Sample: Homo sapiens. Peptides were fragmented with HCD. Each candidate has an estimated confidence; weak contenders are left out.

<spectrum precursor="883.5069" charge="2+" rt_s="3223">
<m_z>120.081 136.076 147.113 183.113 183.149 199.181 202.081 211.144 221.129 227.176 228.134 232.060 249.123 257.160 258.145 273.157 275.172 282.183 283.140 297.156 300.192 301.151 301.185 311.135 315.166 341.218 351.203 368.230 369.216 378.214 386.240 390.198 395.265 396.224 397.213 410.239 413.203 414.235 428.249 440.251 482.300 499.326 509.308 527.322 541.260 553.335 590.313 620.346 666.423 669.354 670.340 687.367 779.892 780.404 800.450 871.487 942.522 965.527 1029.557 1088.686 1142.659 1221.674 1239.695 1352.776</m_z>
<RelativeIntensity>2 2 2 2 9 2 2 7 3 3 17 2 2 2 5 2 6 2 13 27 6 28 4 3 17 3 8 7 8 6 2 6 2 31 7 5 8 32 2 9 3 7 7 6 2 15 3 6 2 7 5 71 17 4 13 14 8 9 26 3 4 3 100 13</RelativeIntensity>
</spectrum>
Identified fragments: 147.113 -> y1 +K | 275.172 -> y2 +Q | 390.198 -> y3 +D | 590.313 -> y5 +SL | 687.367 -> y6 +P | 800.450 -> y7 +L | 871.487 -> y8 +A | 942.522 -> y9 +A | 1029.557 -> y10 +S | 1239.695 -> y12 +PI | 620.346 -> y12++ | 1352.776 -> y13 +L | 228.134 -> b2 +IN | 315.166 -> b3 +S | 414.235 -> b4 +V | 527.322 -> b5 +L | 257.160 -> y2-H2O | 258.145 -> y2-NH3 | 669.354 -> y6-H2O | 670.340 -> y6-NH3 | 1221.674 -> y12-H2O | 297.156 -> b3-H2O | 396.224 -> b4-H2O | 509.308 -> b5-H2O | 386.240 -> a4 | 499.326 -> a5 | 183.149 -> internal LP-CO | 202.081 -> internal NS | 211.144 -> internal LP | 282.183 -> internal ALP | 283.140 -> internal NSV-H2O | 300.192 -> internal SVL | 301.151 -> internal NSV | 369.216 -> internal PISA | 413.203 -> internal PSLD | 440.251 -> internal PISAA | 541.260 -> internal PSLDQ | 553.335 -> internal PISAAL
Possible identities:
* INSVLPISAALPSLDQK (0.99)
Mods: none; Formula: C79H136N20O25; Calculated mass: 1764.9985 Da; Share of listed intensity explained: 83%; Protein: Acetylcholinesterase collagenic tail peptide (COLQ, Q9Y215); Taxon: Homo sapiens; Neutral mass: 1764.999 Da; Order not shown by the fragments: I1-N2, P6-I7, S13-L14